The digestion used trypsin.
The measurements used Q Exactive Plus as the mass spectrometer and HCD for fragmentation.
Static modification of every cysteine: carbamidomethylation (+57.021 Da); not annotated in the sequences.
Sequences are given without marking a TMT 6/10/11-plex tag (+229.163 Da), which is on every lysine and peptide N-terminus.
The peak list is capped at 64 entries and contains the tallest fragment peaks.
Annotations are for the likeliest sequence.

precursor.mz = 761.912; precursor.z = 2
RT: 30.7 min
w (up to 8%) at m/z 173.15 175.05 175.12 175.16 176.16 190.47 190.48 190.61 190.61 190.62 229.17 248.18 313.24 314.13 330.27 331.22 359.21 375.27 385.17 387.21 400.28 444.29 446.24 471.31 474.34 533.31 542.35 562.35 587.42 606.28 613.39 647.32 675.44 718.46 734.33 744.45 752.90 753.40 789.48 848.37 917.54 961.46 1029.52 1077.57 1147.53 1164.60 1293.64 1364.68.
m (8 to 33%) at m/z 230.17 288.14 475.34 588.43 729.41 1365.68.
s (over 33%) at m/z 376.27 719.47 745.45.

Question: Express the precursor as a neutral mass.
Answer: Mass (neutral) 1521.809 Da, computed as (m/z − 1.00728) × 2.

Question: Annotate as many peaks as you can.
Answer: 376.27 = y1, 230.17 = intact tag, 359.21 = b1, 753.40 = prec-NH3++, 562.35 = y2, 752.90 = prec-H2O++, 961.46 = b7, 1164.60 = y8, 848.37 = b6, 331.22 = a1, 446.24 = b2, 734.33 = b5, 1147.53 = b8, 789.48 = y4, 606.28 = b3, 675.44 = y3, 917.54 = y6, 1077.57 = y7

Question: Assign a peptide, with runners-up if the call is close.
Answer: ESCGANLWK (firm)

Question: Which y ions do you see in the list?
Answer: y1, y2, y3, y4, y6, y7 and y8.

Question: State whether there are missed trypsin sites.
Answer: The peptide contains none.

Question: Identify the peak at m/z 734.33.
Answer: m/z: 734.33 | Ion: b5 | Description: the first 5 residues (ESCGA), charge 1+